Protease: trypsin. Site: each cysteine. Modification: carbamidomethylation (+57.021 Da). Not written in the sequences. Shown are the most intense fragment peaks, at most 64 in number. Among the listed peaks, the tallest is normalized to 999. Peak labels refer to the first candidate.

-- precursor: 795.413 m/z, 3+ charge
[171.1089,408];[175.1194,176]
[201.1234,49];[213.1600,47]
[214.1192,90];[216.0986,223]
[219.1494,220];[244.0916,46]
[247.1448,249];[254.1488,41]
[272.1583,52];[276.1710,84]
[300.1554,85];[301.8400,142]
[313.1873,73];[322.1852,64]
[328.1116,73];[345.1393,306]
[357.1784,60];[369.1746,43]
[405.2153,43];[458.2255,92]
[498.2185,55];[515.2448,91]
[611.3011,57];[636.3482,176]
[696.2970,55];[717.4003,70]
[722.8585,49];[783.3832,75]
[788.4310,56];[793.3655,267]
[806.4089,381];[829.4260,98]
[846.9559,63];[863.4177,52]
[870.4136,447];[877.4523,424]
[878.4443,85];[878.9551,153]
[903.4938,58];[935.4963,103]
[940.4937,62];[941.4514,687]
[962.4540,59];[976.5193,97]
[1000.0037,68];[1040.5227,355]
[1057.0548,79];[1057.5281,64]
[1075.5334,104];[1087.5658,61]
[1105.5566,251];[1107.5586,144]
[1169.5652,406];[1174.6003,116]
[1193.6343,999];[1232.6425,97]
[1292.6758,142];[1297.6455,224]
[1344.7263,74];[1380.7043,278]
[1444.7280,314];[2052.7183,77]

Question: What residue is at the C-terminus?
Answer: That is arginine (R).

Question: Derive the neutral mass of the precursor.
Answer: (m/z − 1.00728) × 3 = 2383.217 Da.

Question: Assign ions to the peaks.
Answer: 175.1194 (y1), 201.1234 (int VT), 213.1600 (int IV), 214.1192 (int VN), 216.0986 (int TN), 219.1494 (int VF-28), 244.0916 (int NE), 247.1448 (int VF), 254.1488 (b3-18), 272.1583 (b3), 276.1710 (int FK), 300.1554 (int EVA), 313.1873 (int VNV), 322.1852 (y2), 345.1393 (int TNE), 357.1784 (int NEI), 369.1746 (b4-17), 405.2153 (int FKE), 458.2255 (int TNEI), 498.2185 (b5-17), 515.2448 (b5), 611.3011 (b6-17), 636.3482 (y5), 722.8585 (y12(2+)), 783.3832 (y6), 806.4089 (y7-64), 829.4260 (y14(2+)), 846.9559 (y15-64(2+)), 870.4136 (y7), 877.4523 (y8-64), 878.9551 (y15(2+)), 903.4938 (y16-64(2+)), 935.4963 (y16(2+)), 940.4937 (b9), 941.4514 (y8), 976.5193 (y9-64), 1000.0037 (y17(2+)), 1040.5227 (y9), 1057.0548 (y18(2+)), 1087.5658 (b10), 1105.5566 (b20(2+)), 1107.5586 (y19(2+)), 1169.5652 (y10), 1297.6455 (y11), 1344.7263 (b12), 1444.7280 (y12)

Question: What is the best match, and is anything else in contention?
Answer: AVTNEIVNVFKEVASM(ox)NSLFR (near certain, 99%)

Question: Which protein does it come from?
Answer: Lon protease homolog, mitochondrial (PIM1, A0A8S9A5D7), residues 359 to 379.